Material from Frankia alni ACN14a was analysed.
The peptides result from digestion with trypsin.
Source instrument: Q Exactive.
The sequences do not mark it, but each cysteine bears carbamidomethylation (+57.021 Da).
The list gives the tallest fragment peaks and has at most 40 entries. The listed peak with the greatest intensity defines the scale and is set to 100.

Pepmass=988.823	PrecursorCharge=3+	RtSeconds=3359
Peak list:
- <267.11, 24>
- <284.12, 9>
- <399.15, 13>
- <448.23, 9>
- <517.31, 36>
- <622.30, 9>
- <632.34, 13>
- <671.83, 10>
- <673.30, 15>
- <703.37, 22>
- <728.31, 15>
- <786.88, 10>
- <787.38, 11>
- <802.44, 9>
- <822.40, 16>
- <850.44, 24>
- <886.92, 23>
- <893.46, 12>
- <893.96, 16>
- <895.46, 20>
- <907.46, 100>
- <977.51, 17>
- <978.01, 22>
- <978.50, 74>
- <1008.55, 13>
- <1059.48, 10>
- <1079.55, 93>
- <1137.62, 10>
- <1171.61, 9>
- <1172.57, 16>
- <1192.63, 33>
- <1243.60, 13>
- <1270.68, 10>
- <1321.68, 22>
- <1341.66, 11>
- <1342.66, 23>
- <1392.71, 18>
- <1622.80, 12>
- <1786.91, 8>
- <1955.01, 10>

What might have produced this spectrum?
HEFTSAKEEIAVTEAEITAGFADTGLAR
Reliability: 0.99

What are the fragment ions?
y9+ (907.46), y11+ (1079.55), y10+ (978.50), y5+ (517.31), y12+ (1192.63), b2+ (267.11), y8+ (850.44), b12+ (1342.66), b16++ (886.92), y7+ (703.37), y13+ (1321.68), y14+ (1392.71), b15++ (822.40), b6+ (673.30), y6+ (632.34), b11+ (1243.60), y16+ (1622.80), b14++ 13C (787.38), b9+ (1059.48), b12++ (671.83), b14++ (786.88), b11++ (622.30)

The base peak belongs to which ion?
mz=907.46; ion=y9+; description=the last 9 residues (GFADTGLAR), charge 1+

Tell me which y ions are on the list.
y5, y6, y7, y8, y9, y10, y11, y12, y13, y14 and y16.

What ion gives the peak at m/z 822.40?
Ion: b15++. m/z: 822.40. Corresponds to the first 15 residues (HEFTSAKEEIAVTEA), charge 2+.

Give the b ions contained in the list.
b2, b6, b9, b11, b12, b14, b15 and b16.